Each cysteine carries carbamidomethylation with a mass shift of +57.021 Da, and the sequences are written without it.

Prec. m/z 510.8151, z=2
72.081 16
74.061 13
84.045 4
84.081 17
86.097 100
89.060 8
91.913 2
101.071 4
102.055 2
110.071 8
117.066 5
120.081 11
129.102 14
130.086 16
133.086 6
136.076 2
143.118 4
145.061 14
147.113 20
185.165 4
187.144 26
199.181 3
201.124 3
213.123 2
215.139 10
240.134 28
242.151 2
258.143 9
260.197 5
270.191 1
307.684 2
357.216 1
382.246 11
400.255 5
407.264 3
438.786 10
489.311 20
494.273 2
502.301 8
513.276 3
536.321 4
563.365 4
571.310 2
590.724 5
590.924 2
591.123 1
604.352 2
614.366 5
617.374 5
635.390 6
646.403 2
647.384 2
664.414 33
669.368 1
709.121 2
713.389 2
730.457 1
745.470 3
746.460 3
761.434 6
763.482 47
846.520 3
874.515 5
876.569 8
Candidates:
* [+43.0058]-TIVTRFLK - secure, 99%
Modified residues: carbamylation on the N-terminus
Elemental formula: C47H81N13O12
Monoisotopic mass: 1019.6128 Da
Mass error: +2.8 ppm
Intensity explained: 74%
Bond coverage: 7 of 7
Measured neutral mass: 1019.616 Da
Stretches of unproven order: none
Marked peaks:
  86.097 imm L/I
  763.482 y6
  664.414 y5
  240.134 b2-H2O
  147.113 y1
  84.081 imm K-NH3
  130.086 y1-NH3
  72.081 imm V
  145.061 b1
  129.102 y1-H2O
  74.061 imm T
  382.246 y6++
  120.081 imm F
  438.786 y7++
  258.143 b2
  876.569 y7
  502.301 precursor-NH3++
  761.434 b6
  260.197 y2
  117.066 a1
  874.515 b7
  614.366 b5
  563.365 y4
  201.124 int. VT
  746.460 y6-NH3
  745.470 y6-H2O
  846.520 a7
  407.264 y3
  647.384 y5-NH3
  307.684 b5++
  646.403 y5-H2O
  357.216 b3

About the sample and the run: The origin of the sample is Homo sapiens. Sample conditions: strain: U2OS; treatment: hydroxyurea; time: 24 h; extract: His10-SUMO-2 conjugate purification (denaturing). Enzymatic digestion was performed using trypsin. Precursor fragmentation: HCD.